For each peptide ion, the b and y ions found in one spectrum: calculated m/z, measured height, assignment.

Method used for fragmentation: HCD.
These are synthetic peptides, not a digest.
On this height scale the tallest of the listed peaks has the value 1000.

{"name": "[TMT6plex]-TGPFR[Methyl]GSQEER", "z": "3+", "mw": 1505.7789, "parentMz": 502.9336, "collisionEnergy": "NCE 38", "peaks": {"175.119": [790, "y1"],"304.162": [920, "y2"],"331.218": [80, "b1"],"388.239": [590, "b2"],"401.742": [140, "b5^2"],"433.204": [80, "y3"],"473.769": [130, "b7^2"],"537.798": [190, "b8^2"],"560.281": [50, "y9^2"],"561.263": [110, "y4"],"602.320": [1000, "b9^2"],"632.361": [270, "b4"],"648.295": [100, "y5"],"666.841": [480, "b10^2"],"705.316": [560, "y6"]}}

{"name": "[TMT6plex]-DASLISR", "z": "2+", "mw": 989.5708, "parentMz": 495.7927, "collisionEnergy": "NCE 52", "peaks": {"175.119": [570, "y1"],"262.151": [130, "y2"],"345.197": [370, "b1"],"375.235": [50, "y3"],"416.234": [430, "b2"],"488.319": [30, "y4"],"503.266": [1000, "b3"],"575.351": [30, "y5"],"616.350": [160, "b4"],"646.388": [170, "y6"]}}

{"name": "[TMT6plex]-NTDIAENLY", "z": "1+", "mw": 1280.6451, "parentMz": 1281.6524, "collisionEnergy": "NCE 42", "peaks": {"344.213": [150, "b1"],"445.261": [80, "b2"],"560.288": [1000, "b3"],"673.372": [120, "b4"],"744.409": [80, "b5"],"873.452": [30, "b6"],"987.494": [10, "b7"]}}

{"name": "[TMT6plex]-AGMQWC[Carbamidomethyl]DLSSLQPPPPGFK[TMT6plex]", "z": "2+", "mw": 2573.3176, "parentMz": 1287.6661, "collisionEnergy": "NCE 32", "peaks": {"301.207": [40, "b1"],"358.229": [20, "b2"],"376.276": [130, "y1"],"489.269": [60, "b3"],"523.344": [30, "y2"],"580.366": [30, "y3"],"617.328": [130, "b4"],"677.418": [150, "y4"],"774.471": [600, "y5"],"803.407": [80, "b5"],"871.524": [410, "y6"],"963.438": [50, "b6"],"968.577": [1000, "y7"],"1078.465": [170, "b7"],"1096.635": [20, "y8"],"1191.549": [70, "b8"],"1278.581": [60, "b9"],"1365.613": [50, "b10"],"1478.697": [60, "b11"],"1606.755": [150, "b12"]}}

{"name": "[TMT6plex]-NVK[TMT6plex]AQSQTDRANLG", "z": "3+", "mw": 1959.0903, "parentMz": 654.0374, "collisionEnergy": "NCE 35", "peaks": {"189.123": [140, "y2"],"344.213": [440, "b1"],"400.773": [560, "b3^2"],"436.292": [450, "b4^2"],"443.282": [240, "b2"],"500.321": [850, "b5^2"],"530.305": [1000, "y5"],"543.837": [280, "b6^2"],"607.867": [500, "b7^2"],"645.331": [90, "y6"],"658.390": [230, "b8^2"],"715.904": [950, "b9^2"],"746.379": [160, "y7"],"759.415": [360, "y12^2"],"793.954": [40, "b10^2"],"808.950": [310, "y13^2"],"829.473": [60, "b11^2"],"874.438": [160, "y8"],"886.494": [120, "b12^2"],"961.470": [410, "y9"],"1089.528": [170, "y10"],"1160.565": [220, "y11"]}}

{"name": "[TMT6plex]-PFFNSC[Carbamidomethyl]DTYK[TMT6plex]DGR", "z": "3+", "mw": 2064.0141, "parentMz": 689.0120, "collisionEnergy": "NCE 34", "peaks": {"175.119": [100, "y1"],"232.140": [1000, "y2"],"347.167": [40, "y3"],"434.248": [20, "y5^2"],"474.291": [120, "b2"],"484.772": [570, "y6^2"],"542.285": [30, "y7^2"],"621.360": [90, "b3"],"704.425": [20, "y4"],"722.838": [30, "y10^2"],"735.403": [100, "b4"],"796.372": [60, "y11^2"],"822.435": [40, "b5"],"859.934": [30, "b10^2"],"867.489": [20, "y5"],"869.906": [30, "y12^2"],"917.448": [430, "b11^2"],"968.536": [50, "y6"],"1097.492": [140, "b7"],"1198.540": [10, "b8"],"1444.669": [10, "y10"]}}

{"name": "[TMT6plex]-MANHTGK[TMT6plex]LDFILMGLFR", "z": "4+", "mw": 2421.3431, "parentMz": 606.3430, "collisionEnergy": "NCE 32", "peaks": {"175.119": [83, "y1"],"312.170": [14, "y5^2"],"322.187": [14, "y2"],"342.178": [347, "b4^2"],"368.712": [14, "y6^2"],"392.702": [236, "b5^2"],"400.230": [111, "b7^3"],"421.213": [28, "b6^2"],"432.248": [111, "b2"],"435.271": [42, "y3"],"437.925": [97, "b8^3"],"476.267": [792, "b9^3"],"492.293": [569, "y4"],"525.290": [819, "b10^3"],"546.291": [583, "b3"],"562.985": [736, "b11^3"],"600.680": [375, "b12^3"],"623.333": [903, "y5"],"626.360": [56, "y14^3"],"656.384": [56, "b8^2"],"663.367": [42, "b14^3"],"683.350": [111, "b4"],"713.897": [167, "b9^2"],"736.417": [1000, "y6"],"750.084": [69, "b16^3"],"787.432": [250, "b10^2"],"791.473": [83, "y11^2"],"819.984": [1000, "y12^2"],"843.974": [194, "b11^2"],"849.502": [222, "y7"],"870.508": [778, "y13^2"],"900.516": [111, "b12^2"],"994.547": [28, "b14^2"],"996.570": [389, "y8"],"1111.597": [139, "y9"],"1224.681": [56, "y10"]}}

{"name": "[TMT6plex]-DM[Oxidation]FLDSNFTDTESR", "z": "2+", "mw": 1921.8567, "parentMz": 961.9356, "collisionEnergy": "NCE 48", "peaks": {"175.119": [480, "y1"],"262.151": [740, "y2"],"345.197": [1000, "b1"],"391.194": [100, "y3"],"492.241": [610, "y4"],"607.268": [70, "y5"],"639.301": [60, "b3"],"708.316": [20, "y6"],"855.384": [20, "y7"],"867.412": [10, "b5"],"969.427": [30, "y8"],"1056.459": [80, "y9"]}}

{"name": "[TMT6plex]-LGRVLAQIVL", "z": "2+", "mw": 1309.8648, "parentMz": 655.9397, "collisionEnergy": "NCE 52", "peaks": {"132.102": [117, "y1"],"231.170": [233, "y2"],"343.254": [1000, "b1"],"384.768": [333, "b5^2"],"400.276": [200, "b2"],"420.287": [317, "b6^2"],"484.316": [267, "b7^2"],"484.816": [300, "y9^2"],"556.377": [200, "b3"],"655.445": [217, "b4"],"768.529": [200, "b5"],"839.566": [250, "b6"],"967.625": [300, "b7"]}}